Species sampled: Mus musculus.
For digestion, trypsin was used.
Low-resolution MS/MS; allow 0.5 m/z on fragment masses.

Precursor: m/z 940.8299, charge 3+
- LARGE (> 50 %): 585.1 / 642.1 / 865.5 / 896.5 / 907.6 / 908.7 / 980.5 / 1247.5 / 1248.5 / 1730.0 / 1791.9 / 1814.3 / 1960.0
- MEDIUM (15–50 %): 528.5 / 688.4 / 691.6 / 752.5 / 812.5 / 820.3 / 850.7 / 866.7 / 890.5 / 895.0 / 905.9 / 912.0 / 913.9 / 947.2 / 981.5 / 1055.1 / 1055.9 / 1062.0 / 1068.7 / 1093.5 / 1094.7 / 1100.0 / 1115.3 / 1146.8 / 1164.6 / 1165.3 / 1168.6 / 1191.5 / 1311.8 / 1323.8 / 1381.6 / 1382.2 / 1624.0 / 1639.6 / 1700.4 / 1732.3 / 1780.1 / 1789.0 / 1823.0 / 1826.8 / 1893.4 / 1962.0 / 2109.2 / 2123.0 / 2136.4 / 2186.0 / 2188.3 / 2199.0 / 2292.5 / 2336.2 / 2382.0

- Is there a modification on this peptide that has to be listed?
  Yes, this peptide carries oxidation on M13.

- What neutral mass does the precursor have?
  A neutral mass of 2819.468 Da follows from (m/z − 1.00728) × 3.

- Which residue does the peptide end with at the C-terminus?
  Arginine [R].

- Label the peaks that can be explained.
  752.5 (y6), 865.5 (y7 +I), 980.5 (y8 +D), 1093.5 (y9 +L), 1164.6 (y10 +A), 1311.8 (y11 +M(ox)), 1062.0 (y18++), 528.5 (b8++), 1168.6 (b9 +L), 585.1 (b9++), 642.1 (b10++ +N), 1381.6 (b11 +V), 691.6 (b11++), 1100.0 (b18++), 1191.5 (b20++ +IA), 1323.8 (b22++ +TY), 1146.8 (y10-H2O), 1823.0 (b15-H2O), 912.0 (b15-H2O++), 820.3 (b13-H2O++ or b13-NH3++), 866.7 (y7 isotope), 981.5 (y8 isotope), 1094.7 (y9 isotope)

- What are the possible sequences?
  HLREYQDLLNVKM(ox)ALDIEIATYR - near certain, 99%

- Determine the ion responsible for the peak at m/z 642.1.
  m/z 642.1 corresponds to b10++, i.e. the first 10 residues (HLREYQDLLN), charge 2+.